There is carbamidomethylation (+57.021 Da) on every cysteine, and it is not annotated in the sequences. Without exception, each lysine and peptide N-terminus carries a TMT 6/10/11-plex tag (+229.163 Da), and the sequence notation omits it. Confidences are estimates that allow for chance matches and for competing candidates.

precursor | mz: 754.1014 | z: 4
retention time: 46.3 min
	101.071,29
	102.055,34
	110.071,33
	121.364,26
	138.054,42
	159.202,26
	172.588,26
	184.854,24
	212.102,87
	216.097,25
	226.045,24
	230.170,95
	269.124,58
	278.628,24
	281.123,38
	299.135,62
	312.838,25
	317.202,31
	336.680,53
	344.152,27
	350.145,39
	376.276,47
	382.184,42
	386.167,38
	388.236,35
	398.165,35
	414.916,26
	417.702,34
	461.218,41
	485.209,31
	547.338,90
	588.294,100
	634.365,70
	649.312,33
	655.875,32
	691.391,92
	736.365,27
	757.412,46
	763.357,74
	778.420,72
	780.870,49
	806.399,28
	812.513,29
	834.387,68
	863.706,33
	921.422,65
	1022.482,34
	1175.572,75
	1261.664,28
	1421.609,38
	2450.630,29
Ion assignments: 376.276 (y1), 547.338 (y3), 634.365 (y4), 691.391 (y5), 778.420 (y6), 1175.572 (y10), 588.294 (y10++), 780.870 (y14++), 317.202 (b1), 388.236 (b2), 649.312 (b4), 763.357 (b5), 834.387 (b6), 921.422 (b7), 1022.482 (b8), 806.399 (a6), 212.102 (int(PN)), 216.097 (int(QS)), 269.124 (int(PGN)), 281.123 (int(PNS-H2O)), 299.135 (int(PNS)), 386.167 (int(PNSS)), 398.165 (int(PGNE)), 101.071 (Imm-Q), 102.055 (Imm-E), 230.170 (tag ion)
Putative peptide: SATCNASTQSSEPNSSPGNESGSGNK
Conf.: 99%
Mods: only the fixed ones
Molecular formula: C112[13C]8H195N35[15N]2O51S
Calculated mass: 3012.3732 Da
Precursor mass error: +1.1 ppm
Bonds covered: 14 of 25
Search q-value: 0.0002
Neutral mass: 3012.376 Da

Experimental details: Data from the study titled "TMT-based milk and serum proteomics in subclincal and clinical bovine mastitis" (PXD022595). The biological material was derived from Bos taurus. BCA protein assay; 35 µg protein reduced (DTT), alkylated (IAA), acetone-precipitated, trypsin-digested; TMT sixplex labelling with pooled internal standard; DDA LC-MS/MS on Q Exactive. Experimental condition: material: serum. Digest: trypsin. Measured on Q Exactive.